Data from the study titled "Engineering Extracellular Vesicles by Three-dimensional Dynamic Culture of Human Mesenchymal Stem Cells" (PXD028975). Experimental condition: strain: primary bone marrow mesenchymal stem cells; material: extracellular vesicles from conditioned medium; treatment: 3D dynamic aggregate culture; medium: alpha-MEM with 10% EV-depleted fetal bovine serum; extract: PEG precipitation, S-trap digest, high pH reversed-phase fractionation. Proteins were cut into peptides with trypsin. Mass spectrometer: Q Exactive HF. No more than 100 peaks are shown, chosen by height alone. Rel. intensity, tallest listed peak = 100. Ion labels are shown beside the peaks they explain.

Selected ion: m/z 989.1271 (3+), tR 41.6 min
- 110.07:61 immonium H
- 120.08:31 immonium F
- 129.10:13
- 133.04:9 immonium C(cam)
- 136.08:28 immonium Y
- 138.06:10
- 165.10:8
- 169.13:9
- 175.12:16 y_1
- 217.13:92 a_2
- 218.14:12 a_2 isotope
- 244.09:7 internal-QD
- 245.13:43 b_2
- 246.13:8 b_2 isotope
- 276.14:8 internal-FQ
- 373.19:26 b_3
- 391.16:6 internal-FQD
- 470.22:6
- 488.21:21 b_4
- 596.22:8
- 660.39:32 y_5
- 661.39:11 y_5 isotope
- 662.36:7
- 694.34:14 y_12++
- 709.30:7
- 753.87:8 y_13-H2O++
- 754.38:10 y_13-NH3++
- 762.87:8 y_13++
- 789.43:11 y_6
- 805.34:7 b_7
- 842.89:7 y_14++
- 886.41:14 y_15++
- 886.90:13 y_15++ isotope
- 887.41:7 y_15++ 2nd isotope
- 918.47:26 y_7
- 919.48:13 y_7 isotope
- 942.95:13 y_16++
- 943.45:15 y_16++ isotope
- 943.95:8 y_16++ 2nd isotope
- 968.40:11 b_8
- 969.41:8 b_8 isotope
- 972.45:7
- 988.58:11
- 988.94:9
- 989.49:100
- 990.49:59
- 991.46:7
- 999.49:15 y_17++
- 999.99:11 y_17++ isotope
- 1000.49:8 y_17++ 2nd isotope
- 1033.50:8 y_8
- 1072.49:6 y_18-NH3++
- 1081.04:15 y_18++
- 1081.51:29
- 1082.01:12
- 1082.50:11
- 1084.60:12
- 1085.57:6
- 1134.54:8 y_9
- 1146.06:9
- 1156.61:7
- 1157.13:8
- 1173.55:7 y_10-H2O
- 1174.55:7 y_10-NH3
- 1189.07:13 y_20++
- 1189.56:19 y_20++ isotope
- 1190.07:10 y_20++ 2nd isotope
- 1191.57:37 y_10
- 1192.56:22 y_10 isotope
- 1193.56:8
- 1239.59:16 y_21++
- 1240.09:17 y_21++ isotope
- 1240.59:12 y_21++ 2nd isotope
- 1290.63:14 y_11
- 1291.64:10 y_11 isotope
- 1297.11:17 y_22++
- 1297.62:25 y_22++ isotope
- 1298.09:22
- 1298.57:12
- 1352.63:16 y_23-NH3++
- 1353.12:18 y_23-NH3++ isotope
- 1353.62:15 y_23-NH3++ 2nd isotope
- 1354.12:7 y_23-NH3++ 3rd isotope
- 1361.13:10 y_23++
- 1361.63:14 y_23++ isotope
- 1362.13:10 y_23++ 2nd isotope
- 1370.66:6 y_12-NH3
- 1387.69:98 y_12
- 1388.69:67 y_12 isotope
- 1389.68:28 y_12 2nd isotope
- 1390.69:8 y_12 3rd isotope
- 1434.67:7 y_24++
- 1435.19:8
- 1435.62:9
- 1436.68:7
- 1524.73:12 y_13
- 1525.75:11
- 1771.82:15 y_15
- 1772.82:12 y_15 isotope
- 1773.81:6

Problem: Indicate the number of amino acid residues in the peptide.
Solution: It has 25 residues.

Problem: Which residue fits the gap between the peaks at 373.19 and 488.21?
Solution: The match is aspartate (D): gap 115.02, residue mass 115.03.

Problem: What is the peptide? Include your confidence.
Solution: PFQDTSEYIISC(+57.02)HPVGTDEEPLQFR
Confidence: very strong